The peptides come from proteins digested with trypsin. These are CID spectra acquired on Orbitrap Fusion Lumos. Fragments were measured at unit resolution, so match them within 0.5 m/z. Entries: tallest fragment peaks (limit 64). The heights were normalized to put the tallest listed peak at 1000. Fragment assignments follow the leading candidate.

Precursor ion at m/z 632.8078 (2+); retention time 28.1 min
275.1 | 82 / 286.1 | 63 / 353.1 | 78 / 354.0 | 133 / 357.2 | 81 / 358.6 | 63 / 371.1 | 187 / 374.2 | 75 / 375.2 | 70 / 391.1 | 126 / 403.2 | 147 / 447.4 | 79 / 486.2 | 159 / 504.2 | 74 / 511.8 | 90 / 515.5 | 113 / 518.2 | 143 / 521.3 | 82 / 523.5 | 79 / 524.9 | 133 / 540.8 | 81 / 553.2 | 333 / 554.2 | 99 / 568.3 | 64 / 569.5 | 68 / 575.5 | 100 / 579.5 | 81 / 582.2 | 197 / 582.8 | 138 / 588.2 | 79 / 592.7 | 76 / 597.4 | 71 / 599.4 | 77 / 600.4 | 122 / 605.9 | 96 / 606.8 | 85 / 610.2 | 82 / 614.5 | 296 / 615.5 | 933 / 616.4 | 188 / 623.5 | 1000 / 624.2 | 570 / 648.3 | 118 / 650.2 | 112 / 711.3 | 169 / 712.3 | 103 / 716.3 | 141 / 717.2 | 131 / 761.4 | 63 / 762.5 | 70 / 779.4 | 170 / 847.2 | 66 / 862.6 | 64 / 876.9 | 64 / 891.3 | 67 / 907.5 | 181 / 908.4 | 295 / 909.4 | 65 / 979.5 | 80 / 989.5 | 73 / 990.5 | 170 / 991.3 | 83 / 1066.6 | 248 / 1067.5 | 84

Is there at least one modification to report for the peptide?
No.

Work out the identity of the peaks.
y2 at 275.1, y3 at 374.2, y4 at 521.3, y6 at 779.4, y7 at 908.4, y8 at 979.5, y9 at 1066.6, b3 at 286.1, b4 at 357.2, b5 at 486.2, b8 at 891.3, b9 at 990.5, y6-H2O at 761.4, y6-NH3 at 762.5, b6-H2O at 597.4, a7 at 716.3, prec-H2O^2+ at 623.5, y7 isotope at 909.4, b9 isotope at 991.3, y9 isotope at 1067.5

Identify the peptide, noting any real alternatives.
TPSAEEEFVQK 0.99

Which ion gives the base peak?
The peak at m/z 623.5 comes from prec-H2O^2+, that is, the whole peptide after loss of water.

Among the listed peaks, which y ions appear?
y2, y3, y4, y6, y7, y8 and y9.